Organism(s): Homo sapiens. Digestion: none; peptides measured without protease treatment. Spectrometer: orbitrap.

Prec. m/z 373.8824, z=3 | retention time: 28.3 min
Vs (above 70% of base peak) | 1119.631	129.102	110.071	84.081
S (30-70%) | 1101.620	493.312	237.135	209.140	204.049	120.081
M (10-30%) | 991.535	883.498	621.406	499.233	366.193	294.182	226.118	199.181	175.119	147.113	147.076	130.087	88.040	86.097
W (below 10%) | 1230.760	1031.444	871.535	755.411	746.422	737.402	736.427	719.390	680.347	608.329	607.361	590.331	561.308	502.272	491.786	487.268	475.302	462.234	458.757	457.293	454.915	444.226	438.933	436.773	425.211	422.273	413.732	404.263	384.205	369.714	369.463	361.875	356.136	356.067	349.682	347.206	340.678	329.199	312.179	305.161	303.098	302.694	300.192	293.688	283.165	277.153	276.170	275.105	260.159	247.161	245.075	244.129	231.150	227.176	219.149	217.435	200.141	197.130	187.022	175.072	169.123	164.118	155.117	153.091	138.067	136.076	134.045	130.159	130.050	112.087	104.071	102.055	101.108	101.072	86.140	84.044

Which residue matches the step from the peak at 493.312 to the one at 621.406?
It works out to 128.094, which fits lysine (K) (residue mass 128.095).

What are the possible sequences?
{"HVFDKAKFK": "99%"}

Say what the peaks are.
imm K-NH3 (84.081); imm D (88.040); imm K (101.108); imm H (110.071); imm F (120.081); y1-H2O (129.102); y1-NH3 (130.087); y1 (147.113); a2 (209.140); b2 (237.135); y4++ (247.161); y2-H2O (276.170); y2-NH3 (277.153); y2 (294.182); y5-NH3++ (302.694); b5-H2O++ (305.161); b6-H2O++ (340.678); int. AKF (347.206); b6++ (349.682); b3-H2O (366.193); b3 (384.205); y3-H2O (404.263); b7++ (413.732); y3 (422.273); int. FDKA (462.234); y4-H2O (475.302); b8++ (487.268); y8++ (491.786); y4 (493.312); b4 (499.233); y5 (621.406); b6-H2O (680.347); y6 (736.427); y7 (883.498); precursor (1119.631)

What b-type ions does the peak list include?
b2, b3, b4, b6, b7 and b8.

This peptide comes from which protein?
TIMELESS-interacting protein (TIPIN, Q9BVW5), residues 83 to 91.

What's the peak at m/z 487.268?
That peak, m/z 487.268, is b8++: the first 8 residues (HVFDKAKF), charge 2+.